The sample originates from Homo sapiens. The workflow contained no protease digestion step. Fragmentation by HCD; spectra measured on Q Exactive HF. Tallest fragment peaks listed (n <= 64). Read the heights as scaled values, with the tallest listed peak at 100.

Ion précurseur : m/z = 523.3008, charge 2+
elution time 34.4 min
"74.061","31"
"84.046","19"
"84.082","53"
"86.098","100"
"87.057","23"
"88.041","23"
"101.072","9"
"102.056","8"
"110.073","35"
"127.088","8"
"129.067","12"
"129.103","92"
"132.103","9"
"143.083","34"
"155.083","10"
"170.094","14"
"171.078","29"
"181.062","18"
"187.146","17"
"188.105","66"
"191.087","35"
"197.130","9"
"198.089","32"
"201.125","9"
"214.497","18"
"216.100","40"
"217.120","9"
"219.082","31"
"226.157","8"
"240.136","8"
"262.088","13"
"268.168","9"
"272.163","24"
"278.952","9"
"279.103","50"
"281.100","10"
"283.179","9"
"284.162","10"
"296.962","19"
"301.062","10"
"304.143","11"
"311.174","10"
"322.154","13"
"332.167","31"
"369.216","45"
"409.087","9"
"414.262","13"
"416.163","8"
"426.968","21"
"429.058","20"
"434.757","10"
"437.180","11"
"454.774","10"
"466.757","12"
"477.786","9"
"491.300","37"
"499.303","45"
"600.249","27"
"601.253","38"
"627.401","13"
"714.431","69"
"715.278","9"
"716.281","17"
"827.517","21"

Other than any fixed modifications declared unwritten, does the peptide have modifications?
Reportable modification: yes; oxidation on M1.

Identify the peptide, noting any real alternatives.
M(+15.99)AISKPRNL [0.99]

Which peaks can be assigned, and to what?
mz,ion
84.08,immonium K-NH3
86.10,immonium L/I
87.06,immonium N
132.10,y1
155.08,b2-CH4SO
191.09,a2
219.08,b2
268.17,b3-CH4SO
272.16,int(AIS)
332.17,b3
414.26,y7²⁺
491.30,parent-CH4SO²⁺
499.30,y4
627.40,y5
714.43,y6
827.52,y7

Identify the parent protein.
Zinc finger protein 215 (ZNF215, Q9UL58), residues 8 to 16.

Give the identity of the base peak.
The identity of the m/z 86.098 peak is immonium L/I: the immonium ion of leucine or isoleucine.